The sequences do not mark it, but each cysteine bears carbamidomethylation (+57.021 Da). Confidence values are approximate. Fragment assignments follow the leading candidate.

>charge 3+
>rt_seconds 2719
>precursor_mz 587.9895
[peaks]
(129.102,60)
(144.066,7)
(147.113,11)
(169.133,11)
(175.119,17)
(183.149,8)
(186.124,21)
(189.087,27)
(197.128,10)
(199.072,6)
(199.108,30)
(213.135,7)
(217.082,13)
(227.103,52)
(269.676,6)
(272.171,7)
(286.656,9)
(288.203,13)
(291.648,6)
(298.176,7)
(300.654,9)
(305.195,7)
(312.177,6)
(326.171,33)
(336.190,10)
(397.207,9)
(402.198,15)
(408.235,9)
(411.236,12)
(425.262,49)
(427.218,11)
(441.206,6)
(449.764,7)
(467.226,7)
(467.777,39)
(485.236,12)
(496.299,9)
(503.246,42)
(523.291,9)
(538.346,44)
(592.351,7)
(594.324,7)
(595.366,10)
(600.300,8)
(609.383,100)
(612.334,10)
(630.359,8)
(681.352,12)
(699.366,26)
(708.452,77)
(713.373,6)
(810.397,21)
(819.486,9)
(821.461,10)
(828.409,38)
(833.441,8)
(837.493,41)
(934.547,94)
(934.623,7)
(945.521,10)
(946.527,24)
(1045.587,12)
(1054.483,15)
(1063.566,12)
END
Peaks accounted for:
288.203: y2 +RI
425.262: y3 +H
213.135: y3 2+
538.346: y4 +I
269.676: y4 2+
609.383: y5 +A
305.195: y5 2+
708.452: y6 +V
837.493: y7 +E
934.547: y8 +P
467.777: y8 2+
630.359: y11 2+ +PVE
217.082: b2 +DT
402.198: b4 +GK
503.246: b5 +T
600.300: b6 +P
300.654: b6 2+
699.366: b7 +V
828.409: b8 +E
408.235: y3-NH3
592.351: y5-NH3
819.486: y7-H2O
1045.587: y9-H2O
523.291: y9-H2O 2+
199.072: b2-H2O
485.236: b5-H2O
291.648: b6-H2O 2+
681.352: b7-H2O
810.397: b8-H2O
189.087: a2
169.133: internal PV-CO
186.124: internal GK
197.128: internal PV
199.108: internal TP
227.103: internal EP
298.176: internal TPV
326.171: internal PVE
397.207: internal PEVA
427.218: internal TPVE
Match: DTGKTPVEPEVAIHRI (confidence 0.99)
Molecular formula: C77H128N22O25; Calculated mass: 1760.9421 Da; Explained intensity: 76%; Observed mass: 1760.947 Da

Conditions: This sample is of Homo sapiens origin. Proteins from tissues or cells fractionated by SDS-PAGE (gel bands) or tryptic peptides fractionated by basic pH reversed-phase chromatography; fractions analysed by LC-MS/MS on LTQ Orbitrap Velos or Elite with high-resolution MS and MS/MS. Sample details: clinical group: histologically normal; time: fetal; material: liver; extract: basic reversed-phase peptide fractionation; method: basic reversed-phase fractionation, LTQ Orbitrap Elite; fraction: 30. Peptides were fragmented with HCD.